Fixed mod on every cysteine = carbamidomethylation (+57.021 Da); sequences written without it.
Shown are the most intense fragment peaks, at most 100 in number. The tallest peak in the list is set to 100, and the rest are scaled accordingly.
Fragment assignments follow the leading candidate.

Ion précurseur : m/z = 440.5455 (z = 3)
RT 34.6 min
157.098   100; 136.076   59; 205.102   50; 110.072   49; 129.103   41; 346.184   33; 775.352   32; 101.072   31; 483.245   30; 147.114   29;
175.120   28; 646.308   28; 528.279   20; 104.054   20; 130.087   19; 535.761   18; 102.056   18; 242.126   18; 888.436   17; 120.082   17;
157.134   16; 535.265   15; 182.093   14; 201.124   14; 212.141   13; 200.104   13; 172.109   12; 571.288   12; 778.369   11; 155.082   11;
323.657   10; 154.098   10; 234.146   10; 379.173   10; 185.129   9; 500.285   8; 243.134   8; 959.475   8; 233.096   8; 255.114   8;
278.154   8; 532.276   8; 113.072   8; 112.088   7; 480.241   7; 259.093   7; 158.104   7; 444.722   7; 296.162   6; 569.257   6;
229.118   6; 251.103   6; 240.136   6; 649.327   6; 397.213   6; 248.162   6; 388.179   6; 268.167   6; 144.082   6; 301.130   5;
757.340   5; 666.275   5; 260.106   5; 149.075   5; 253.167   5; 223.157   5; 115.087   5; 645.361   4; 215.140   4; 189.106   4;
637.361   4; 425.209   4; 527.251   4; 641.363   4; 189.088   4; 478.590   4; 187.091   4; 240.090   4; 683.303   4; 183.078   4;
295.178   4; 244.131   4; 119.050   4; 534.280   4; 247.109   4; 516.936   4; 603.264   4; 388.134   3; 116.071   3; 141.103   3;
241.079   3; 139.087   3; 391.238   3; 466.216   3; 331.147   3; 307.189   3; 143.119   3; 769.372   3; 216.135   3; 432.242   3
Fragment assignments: 175.120 y1; 346.184 y3; 483.245 y4; 242.126 y4^2; 646.308 y5; 323.657 y5^2; 775.352 y6; 388.179 y6^2; 888.436 y7; 444.722 y7^2; 959.475 y8; 480.241 y8^2; 233.096 b2; 466.216 y4-17; 757.340 y6-18; 379.173 y6-18^2; 535.265 y9-18^2; 535.761 y9-17^2; 205.102 a2; 331.147 internal MQA; 101.072 Imm-Q; 102.056 Imm-E; 104.054 Imm-M; 110.072 Imm-H; 112.088 Imm-R-17; 136.076 Imm-Y
Best hit: TMQAIEYHGNR
Match confidence: confident, 99%
Chemical formula: C55H86N18O18S; Theoretical neutral mass: 1318.6088 Da; Precursor error: +4.4 ppm; Matched intensity: 45%; Backbone bonds with an ion: 8 of 10; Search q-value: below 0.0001; Measured neutral mass: 1318.615 Da

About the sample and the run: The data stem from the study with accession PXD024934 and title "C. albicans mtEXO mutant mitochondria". In terms of species, the sample is from Candida albicans. The sample: material: isolated mitochondria; extract: FASP trypsin digest. Protease: trypsin. Mass spectrometer LTQ Orbitrap Elite, fragmentation HCD.